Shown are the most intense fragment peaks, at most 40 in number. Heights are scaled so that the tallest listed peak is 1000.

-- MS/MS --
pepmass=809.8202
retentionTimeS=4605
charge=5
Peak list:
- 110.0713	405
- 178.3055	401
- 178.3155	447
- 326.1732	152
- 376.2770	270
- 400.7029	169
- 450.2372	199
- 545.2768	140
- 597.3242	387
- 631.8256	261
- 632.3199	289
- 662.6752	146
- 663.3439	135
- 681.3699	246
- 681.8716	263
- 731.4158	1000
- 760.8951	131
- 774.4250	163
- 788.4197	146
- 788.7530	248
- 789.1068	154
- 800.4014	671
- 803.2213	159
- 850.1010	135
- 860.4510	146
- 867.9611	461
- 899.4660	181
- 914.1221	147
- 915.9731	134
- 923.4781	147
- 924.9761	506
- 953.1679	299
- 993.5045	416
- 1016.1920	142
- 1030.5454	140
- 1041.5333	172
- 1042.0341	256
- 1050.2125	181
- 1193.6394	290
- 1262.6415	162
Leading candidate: [TMT6plex]-AEDSPAVTSTPLVVTEHPVEPTTELPVEHPEEK[TMT6plex], carrying a sodium ion in place of a proton (+21.982 Da) at an undetermined site
Chance of being right: 40%
Other contenders: something unlisted (60%)
Ions assigned: y1 (376.28), y4 (731.42), y8 (1193.64), y8^2 (597.32), y13^2 (867.96), y16^2 (1030.55), y20^3 (850.10), y23^3 (953.17), b3 (545.28), b6 (800.40), b7 (899.47), b17^2 (993.50), b18^2 (1042.03), y14-H2O^2 (923.48), internal PVE (326.17), Imm-H (110.07)

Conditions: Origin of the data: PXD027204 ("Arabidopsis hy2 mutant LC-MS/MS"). The specimen is from Arabidopsis thaliana. Sample details: strain: Col-4; material: seedlings; genotype: wild type; medium: half-strength Murashige and Skoog, 1% sucrose, agar; fraction: 5. Peptides were generated by digestion with trypsin. Which instrument and fragmentation? Orbitrap Fusion Lumos and HCD.